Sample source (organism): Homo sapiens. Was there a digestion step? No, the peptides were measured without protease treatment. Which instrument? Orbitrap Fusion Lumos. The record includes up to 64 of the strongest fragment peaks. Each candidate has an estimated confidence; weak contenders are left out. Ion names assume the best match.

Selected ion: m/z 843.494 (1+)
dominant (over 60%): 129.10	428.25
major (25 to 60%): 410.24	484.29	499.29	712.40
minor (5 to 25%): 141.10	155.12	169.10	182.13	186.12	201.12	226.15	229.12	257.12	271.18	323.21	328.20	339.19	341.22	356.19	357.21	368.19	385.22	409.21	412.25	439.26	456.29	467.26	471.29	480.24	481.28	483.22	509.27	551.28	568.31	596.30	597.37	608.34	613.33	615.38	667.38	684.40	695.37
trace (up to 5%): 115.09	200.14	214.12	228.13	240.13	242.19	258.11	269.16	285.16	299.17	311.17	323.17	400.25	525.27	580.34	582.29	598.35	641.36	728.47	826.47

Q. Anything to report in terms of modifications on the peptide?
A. None to report.

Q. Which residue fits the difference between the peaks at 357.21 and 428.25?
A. Spacing 71.04 -> alanine (A), residue mass 71.04.

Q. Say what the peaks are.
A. 615.38 -> y6, 728.47 -> y7, 229.12 -> b2, 357.21 -> b3, 428.25 -> b4, 499.29 -> b5, 613.33 -> b6, 712.40 -> b7, 598.35 -> y6-NH3, 410.24 -> b4-H2O, 481.28 -> b5-H2O, 596.30 -> b6-NH3, 695.37 -> b7-NH3, 201.12 -> a2, 400.25 -> a4, 471.29 -> a5, 684.40 -> a7, 826.47 -> p-NH3, 257.12 -> AAN internal, 271.18 -> KAA internal, 285.16 -> ANV internal, 356.19 -> AANV internal, 385.22 -> KAAN internal

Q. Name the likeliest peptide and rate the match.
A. DIKAANVL
ID confidence: 0.99

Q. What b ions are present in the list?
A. b2, b3, b4, b5, b6 and b7.

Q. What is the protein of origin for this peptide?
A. Serine/threonine-protein kinase 24 (STK24, Q9Y6E0), residues 156 to 163 (other genes whose proteins hold it: 2).